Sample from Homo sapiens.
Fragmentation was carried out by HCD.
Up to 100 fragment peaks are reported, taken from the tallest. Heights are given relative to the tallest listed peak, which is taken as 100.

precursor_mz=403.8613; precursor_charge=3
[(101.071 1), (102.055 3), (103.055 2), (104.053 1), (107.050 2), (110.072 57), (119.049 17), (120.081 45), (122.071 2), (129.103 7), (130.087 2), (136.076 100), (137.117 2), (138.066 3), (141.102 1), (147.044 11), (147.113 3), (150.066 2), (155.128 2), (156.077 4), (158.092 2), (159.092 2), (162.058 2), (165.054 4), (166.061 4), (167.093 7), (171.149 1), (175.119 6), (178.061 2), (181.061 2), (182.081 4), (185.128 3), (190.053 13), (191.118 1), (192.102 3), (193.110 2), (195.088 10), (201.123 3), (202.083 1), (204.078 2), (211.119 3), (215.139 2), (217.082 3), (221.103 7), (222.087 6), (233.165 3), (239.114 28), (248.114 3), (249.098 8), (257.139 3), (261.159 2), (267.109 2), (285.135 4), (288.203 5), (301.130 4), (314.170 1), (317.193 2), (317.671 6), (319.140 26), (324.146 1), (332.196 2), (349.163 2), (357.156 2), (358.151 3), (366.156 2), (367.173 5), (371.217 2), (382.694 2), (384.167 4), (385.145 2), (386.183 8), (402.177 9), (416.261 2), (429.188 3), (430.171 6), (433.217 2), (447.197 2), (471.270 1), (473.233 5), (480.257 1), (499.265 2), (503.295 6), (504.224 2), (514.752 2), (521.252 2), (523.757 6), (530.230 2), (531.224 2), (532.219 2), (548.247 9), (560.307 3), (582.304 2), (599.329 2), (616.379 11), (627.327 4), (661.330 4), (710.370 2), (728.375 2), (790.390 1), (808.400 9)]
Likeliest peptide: YTHFLTQHY
Match probability: 0.99
Modifications: none
Monoisotopic mass: 1208.5615 Da
Bonds covered: 8 of 8
From protein: Angiogenin (ANG, P03950)
Neutral mass: 1208.562 Da
Order not shown by the fragments: none
Annotation:
101.071  imm Q
110.072  imm H
120.081  imm F
136.076  imm Y
182.081  y1
211.119  int TH-CO
215.139  int LT
221.103  int TH-H2O
233.165  int FL-CO
239.114  int TH
257.139  int HF-CO
261.159  int FL
285.135  int HF
301.130  y2-H2O
319.140  y2
349.163  int TQH-H2O
367.173  int TQH
384.167  b3-H2O
386.183  int THF
402.177  b3
429.188  y3-H2O
430.171  y3-NH3
447.197  y3
473.233  y7^2
480.257  int LTQH
499.265  int THFL
514.752  b8^2
523.757  y8^2
530.230  y4-H2O
531.224  y4-NH3
548.247  y4
661.330  y5
790.390  y6-H2O
808.400  y6